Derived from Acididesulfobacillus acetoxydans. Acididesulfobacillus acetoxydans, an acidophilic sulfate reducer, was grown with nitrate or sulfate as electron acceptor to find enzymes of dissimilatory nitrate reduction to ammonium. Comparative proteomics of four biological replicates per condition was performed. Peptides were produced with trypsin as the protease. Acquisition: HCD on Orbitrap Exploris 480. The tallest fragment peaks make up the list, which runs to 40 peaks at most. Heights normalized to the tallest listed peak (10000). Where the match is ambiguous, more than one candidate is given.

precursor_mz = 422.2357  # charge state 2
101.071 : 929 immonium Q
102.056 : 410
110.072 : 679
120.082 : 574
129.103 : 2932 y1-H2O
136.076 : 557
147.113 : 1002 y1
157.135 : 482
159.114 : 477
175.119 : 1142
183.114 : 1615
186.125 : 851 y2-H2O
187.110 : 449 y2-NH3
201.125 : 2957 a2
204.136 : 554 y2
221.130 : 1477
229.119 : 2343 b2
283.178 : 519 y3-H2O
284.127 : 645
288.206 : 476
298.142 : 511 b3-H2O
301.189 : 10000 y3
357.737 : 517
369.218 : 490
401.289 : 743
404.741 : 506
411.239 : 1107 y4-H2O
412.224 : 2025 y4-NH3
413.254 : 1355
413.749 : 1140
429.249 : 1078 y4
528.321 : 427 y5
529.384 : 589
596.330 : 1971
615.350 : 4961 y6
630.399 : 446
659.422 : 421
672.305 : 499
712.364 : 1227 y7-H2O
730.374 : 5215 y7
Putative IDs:
1) LDSVQPGK, probability 99%
Elemental formula: C36H62N10O13
Precursor error: +8.4 ppm
Matched intensity: 69%
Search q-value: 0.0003
Species: Acididesulfobacillus acetoxydans
Measured neutral mass: 842.457 Da